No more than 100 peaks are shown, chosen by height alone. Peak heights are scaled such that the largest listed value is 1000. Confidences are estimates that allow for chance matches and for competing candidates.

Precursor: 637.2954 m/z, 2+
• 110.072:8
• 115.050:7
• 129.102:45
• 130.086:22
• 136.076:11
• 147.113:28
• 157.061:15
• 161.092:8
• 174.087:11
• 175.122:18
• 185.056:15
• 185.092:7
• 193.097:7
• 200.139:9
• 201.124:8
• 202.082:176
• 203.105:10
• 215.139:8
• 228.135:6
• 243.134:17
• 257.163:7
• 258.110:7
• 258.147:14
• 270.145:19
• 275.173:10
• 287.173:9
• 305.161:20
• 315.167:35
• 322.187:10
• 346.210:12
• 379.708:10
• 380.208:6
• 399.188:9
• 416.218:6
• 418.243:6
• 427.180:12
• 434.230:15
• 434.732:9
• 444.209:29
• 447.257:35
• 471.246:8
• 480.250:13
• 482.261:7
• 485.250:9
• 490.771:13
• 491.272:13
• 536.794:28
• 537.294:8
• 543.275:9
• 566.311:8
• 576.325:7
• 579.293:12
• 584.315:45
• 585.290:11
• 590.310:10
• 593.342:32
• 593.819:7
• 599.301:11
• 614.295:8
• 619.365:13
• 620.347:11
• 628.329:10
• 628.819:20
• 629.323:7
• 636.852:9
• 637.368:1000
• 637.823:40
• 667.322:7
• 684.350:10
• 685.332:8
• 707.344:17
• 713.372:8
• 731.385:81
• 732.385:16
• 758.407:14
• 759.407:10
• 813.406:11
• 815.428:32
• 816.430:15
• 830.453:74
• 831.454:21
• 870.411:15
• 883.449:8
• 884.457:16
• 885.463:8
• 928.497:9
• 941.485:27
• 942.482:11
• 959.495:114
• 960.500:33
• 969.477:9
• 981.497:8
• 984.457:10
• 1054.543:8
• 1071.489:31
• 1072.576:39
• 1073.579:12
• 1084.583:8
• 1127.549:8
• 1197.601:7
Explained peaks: 175.122 y1 +R, 322.187 y2 +F, 579.293 y4 +QE, 707.344 y5 +Q, 870.411 y6 +Y, 984.457 y7 +N, 1071.489 y8 +S, 203.105 b2 +TT, 305.161 y2-NH3, 185.092 b2-H2O, 136.076 imm Y
Assignment: TTSNYQQEFR
Estimated confidence: very likely, 90%
Elemental formula: C54H80N16O20 | Monoisotopic mass: 1272.5735 Da | Precursor mass error: +2.2 ppm | Share of listed intensity explained: 6% | Observed mass: 1272.576 Da

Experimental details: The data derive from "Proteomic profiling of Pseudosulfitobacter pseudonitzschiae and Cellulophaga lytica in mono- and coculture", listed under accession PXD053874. The study covers Cellulophaga lytica and Pseudosulfitobacter pseudonitzschiae. Digestion protease: trypsin. Tandem mass spectra were obtained on Orbitrap Exploris 480 by means of HCD fragmentation.